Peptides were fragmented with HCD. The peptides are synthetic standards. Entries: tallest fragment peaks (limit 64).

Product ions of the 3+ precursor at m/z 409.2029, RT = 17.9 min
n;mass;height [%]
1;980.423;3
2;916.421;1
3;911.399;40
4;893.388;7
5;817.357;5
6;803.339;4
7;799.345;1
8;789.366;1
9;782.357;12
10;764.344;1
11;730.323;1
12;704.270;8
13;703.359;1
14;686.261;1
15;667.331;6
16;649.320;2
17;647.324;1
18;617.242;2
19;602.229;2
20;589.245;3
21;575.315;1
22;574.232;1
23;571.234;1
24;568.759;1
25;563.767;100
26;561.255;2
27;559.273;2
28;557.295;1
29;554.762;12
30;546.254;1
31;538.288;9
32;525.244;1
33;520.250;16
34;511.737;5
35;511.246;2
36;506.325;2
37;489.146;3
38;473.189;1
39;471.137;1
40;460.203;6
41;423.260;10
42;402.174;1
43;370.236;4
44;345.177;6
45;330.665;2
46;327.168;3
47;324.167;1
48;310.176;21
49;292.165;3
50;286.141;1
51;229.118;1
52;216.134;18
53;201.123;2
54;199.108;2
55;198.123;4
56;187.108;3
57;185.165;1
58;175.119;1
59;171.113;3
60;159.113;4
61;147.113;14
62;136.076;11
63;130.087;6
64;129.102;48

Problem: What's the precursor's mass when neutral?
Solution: First m/z − 1.00728, then × 3: 1224.587 Da.

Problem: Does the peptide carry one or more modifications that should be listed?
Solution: None.

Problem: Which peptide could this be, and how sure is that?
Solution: {"VSKEDEDIYK": "near certain"}

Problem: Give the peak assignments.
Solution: 147.113 = y1, 310.176 = y2, 423.260 = y3, 538.288 = y4, 667.331 = y5, 782.357 = y6, 911.399 = y7, 520.250 = y8++, 563.767 = y9++, 187.108 = b2, 559.273 = b5, 803.339 = b7, 402.174 = b7++, 916.421 = b8, 129.102 = y1-H2O, 130.087 = y1-NH3, 292.165 = y2-H2O, 649.320 = y5-H2O, 764.344 = y6-H2O, 893.388 = y7-H2O, 511.246 = y8-H2O++, 511.737 = y8-NH3++, 554.762 = y9-H2O++, 159.113 = a2, 198.123 = internal-SK-H2O, 201.123 = internal-DI-CO, 216.134 = internal-SK, 229.118 = internal-DI, 327.168 = internal-SKE-H2O, 345.177 = internal-SKE, 460.203 = internal-SKED, 473.189 = internal-DEDI, 489.146 = internal-EDED, 136.076 = Y immonium

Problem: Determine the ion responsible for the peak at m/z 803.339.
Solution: That's b7 at m/z 803.339, in other words the first 7 residues (VSKEDED), charge 1+.

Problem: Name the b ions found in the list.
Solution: b2, b5, b7 and b8.

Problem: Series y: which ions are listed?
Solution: y1, y2, y3, y4, y5, y6, y7, y8 and y9.